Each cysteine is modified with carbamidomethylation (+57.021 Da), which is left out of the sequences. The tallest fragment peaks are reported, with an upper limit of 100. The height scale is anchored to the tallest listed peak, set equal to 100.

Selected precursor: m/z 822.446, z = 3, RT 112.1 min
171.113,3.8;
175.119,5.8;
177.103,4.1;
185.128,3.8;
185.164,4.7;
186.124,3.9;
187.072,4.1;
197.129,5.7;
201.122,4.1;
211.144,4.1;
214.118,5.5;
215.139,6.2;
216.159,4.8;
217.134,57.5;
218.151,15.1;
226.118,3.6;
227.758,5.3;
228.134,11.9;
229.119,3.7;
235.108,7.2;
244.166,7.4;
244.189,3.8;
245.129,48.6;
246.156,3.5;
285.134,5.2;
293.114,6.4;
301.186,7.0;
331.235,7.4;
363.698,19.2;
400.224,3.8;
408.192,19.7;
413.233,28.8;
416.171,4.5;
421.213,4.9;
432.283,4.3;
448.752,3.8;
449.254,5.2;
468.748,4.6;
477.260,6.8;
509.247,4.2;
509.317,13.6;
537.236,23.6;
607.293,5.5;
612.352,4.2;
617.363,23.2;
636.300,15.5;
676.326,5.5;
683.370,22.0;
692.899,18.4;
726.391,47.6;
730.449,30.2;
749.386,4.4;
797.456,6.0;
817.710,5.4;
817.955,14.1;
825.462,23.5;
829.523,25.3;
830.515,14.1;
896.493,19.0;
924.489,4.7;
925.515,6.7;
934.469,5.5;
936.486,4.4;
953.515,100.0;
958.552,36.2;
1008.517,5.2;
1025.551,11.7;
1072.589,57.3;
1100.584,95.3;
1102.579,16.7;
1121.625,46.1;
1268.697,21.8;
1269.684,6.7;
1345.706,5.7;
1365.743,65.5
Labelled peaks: {"218.151": "y2", "331.235": "y3", "432.283": "y4", "617.363": "y6", "730.449": "y7", "829.523": "y8", "958.552": "y9", "1121.625": "y10", "1268.697": "y11", "1365.743": "y12", "683.370": "y12²⁺", "612.352": "b5", "726.391": "b6", "363.698": "b6²⁺", "825.462": "b7", "413.233": "b7²⁺", "896.493": "b8", "448.752": "b8²⁺", "953.515": "b9", "477.260": "b9²⁺", "1100.584": "b10", "201.122": "y2-NH3", "936.486": "b9-NH3", "468.748": "b9-NH3²⁺", "1008.517": "b18-H2O²⁺", "1072.589": "a10", "171.113": "internal VA", "185.128": "internal LA", "186.124": "internal VN-CO", "197.129": "internal TL-H2O", "214.118": "internal VN", "215.139": "internal TL", "217.134": "internal FP-CO", "228.134": "internal IN", "229.119": "internal VE", "245.129": "internal FP", "293.114": "internal YE", "408.192": "internal PFY", "537.236": "internal PFYE", "636.300": "internal PFYEV", "749.386": "internal PFYEVI"}
Suggested sequence: QRVEVNVAGFPFYEVINATLAK 98%
Formula: C114H177N29O32
Explained intensity: 80%
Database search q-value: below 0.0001
Protein match: Succinyl-diaminopimelate desuccinylase (MXAN_6777, Q1CXH9)
Location: 212-233
Protein's organism: Myxococcus xanthus
Precursor neutral mass: 2464.316 Da
Order not shown by the fragments: Q1-V5, N17-A18, A21-K22

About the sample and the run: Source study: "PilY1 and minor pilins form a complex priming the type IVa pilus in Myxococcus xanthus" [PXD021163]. Species: Myxococcus xanthus DK 1622. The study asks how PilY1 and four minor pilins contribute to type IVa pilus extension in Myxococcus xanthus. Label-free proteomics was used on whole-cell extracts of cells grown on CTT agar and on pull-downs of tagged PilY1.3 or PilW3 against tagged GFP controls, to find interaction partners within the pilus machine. Digestion protease: trypsin. MS used: Q Exactive.